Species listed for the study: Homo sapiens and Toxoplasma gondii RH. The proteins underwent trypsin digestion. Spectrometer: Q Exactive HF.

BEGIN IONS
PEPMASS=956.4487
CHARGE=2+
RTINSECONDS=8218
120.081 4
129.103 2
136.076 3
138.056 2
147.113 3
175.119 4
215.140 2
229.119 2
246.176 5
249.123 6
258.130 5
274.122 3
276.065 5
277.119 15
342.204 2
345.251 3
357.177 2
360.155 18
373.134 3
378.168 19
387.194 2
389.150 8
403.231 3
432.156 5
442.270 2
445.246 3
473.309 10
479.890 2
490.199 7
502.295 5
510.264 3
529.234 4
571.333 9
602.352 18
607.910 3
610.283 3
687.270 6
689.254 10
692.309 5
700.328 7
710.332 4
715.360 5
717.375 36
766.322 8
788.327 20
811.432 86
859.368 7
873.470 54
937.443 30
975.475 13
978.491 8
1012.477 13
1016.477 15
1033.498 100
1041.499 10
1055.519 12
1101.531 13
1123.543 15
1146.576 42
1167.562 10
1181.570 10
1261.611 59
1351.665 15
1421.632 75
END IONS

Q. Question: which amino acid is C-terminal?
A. Lysine (K)

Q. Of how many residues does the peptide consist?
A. Residues: 17.

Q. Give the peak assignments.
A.
* 147.113 = y1+
* 345.251 = y3+
* 473.309 = y5+
* 602.352 = y6+
* 717.375 = y7+
* 873.470 = y9+
* 1033.498 = y10+
* 1146.576 = y11+
* 1261.611 = y12+
* 1421.632 = y13+
* 277.119 = b2+
* 378.168 = b3+
* 129.103 = y1-H2O+
* 1016.477 = y10-NH3+
* 360.155 = b3-H2O+
* 249.123 = a2+
* 215.140 = int. TL
* 229.119 = int. DI
* 274.122 = int. LC(cam)
* 276.065 = int. C(cam)D
* 357.177 = int. EGAV
* 373.134 = int. DEGA
* 389.150 = int. LC(cam)D
* 432.156 = int. C(cam)GVD
* 490.199 = int. TLC(cam)D
* 120.081 = imm. F

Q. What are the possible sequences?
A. FETLC(cam)DIC(cam)GVDEGAVVK (firm, 99%)

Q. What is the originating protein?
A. PHD-finger domain-containing protein (BN1205_084410, B9PTE3, Toxoplasma gondii), residues 328 to 344.